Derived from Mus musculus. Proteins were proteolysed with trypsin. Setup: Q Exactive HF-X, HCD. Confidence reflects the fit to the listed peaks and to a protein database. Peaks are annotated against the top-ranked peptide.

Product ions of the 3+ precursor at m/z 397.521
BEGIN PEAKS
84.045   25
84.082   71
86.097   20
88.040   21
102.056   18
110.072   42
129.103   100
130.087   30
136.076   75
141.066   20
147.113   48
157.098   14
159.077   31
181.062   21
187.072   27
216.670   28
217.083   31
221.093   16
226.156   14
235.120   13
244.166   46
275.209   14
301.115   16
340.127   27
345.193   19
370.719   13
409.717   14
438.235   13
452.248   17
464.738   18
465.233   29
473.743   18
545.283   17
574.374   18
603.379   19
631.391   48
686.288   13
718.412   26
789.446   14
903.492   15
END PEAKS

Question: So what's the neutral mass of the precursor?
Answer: That works out to 1189.541 Da: (m/z − 1.00728) × 3.

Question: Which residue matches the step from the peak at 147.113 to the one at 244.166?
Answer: With a residue mass of 97.053, proline (P) matches the gap of 97.053.

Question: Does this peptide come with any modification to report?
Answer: Negative.

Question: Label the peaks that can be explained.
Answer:
84.045 imm E-H2O
84.082 imm K-NH3
88.040 a1+
102.056 imm E
129.103 y1-H2O+
130.087 y1-NH3+
147.113 y1+
157.098 y3-H2O++
217.083 a2+
226.156 y2-H2O+
244.166 y2+
345.193 y6++
409.717 y7++
464.738 y8-H2O++
465.233 y8-NH3++
473.743 y8++

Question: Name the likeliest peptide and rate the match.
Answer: DEQEMRASPK
Conf.: 99%